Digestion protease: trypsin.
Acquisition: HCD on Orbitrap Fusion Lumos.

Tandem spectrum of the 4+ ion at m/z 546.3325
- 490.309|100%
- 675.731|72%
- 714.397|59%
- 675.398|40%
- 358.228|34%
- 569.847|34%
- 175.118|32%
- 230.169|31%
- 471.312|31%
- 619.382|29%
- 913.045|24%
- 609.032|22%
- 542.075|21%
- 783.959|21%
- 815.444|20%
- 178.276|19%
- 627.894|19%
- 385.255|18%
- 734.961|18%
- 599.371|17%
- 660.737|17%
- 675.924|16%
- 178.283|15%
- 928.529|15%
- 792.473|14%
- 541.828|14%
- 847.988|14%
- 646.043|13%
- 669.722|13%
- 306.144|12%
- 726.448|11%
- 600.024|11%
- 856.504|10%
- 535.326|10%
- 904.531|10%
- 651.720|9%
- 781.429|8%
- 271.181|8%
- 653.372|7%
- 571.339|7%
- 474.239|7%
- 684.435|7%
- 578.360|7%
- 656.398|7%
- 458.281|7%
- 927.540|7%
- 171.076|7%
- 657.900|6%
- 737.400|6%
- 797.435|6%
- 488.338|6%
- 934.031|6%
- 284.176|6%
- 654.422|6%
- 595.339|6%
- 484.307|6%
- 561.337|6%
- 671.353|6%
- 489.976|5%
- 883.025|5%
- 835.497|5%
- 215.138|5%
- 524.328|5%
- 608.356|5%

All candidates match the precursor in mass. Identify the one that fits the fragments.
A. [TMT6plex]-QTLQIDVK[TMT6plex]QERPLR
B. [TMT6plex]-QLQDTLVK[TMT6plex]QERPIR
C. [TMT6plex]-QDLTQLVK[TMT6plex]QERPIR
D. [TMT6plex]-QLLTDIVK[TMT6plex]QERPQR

Option B, [TMT6plex]-QLQDTLVK[TMT6plex]QERPIR.

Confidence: confident, 99%
Matched peaks:
y1: 175.118
int. TL: 215.138
cleaved tag: 230.169
y4++: 271.181
b1: 358.228
y3: 385.255
b2: 471.312
y10+++: 490.309
y4-NH3: 524.328
prec-H2O++++: 541.828
prec-NH3++++: 542.075
y7-NH3++: 569.847
y12+++: 571.339
y7++: 578.360
b3: 599.371
b11+++: 600.024
y13+++: 609.032
y8-NH3++: 619.382
y8++: 627.894
y5-NH3: 653.372
y9-NH3++: 675.924
y9++: 684.435
b4: 714.397
y10-NH3++: 726.448
y10++: 734.961
y6-NH3: 781.429
y11-NH3++: 783.959
y11++: 792.473
b5-H2O: 797.435
b5: 815.444
y12-NH3++: 847.988
y12++: 856.504
y13-NH3++: 904.531
y13++: 913.045
b6: 928.529